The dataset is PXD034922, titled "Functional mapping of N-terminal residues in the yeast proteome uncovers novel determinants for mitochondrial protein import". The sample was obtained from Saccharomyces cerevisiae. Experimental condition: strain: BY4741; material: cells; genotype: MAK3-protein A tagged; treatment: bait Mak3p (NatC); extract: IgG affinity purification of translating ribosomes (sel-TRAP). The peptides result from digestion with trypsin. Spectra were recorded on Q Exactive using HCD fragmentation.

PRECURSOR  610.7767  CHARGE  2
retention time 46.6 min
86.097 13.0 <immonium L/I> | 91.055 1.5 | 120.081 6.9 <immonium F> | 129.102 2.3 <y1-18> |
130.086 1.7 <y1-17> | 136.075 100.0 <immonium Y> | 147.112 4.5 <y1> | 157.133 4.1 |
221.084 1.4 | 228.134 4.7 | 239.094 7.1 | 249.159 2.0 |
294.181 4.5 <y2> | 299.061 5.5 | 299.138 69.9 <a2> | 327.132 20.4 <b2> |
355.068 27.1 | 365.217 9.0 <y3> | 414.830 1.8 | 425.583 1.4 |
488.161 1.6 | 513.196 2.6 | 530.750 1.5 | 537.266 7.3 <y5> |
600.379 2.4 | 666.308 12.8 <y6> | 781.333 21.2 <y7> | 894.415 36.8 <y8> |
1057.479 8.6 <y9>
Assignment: YYLN[Deamidated]EGDAFK (0.99)
Elemental formula: C57H77N11O19
Share of listed intensity explained: 83%
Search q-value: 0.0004
Protein: N-alpha-acetyltransferase 30 (MAK3, Q03503)
Position in protein: 144-153
Protein's organism: Saccharomyces cerevisiae
Observed mass: 1219.539 Da
Order not fixed by the main ion series: G6-D7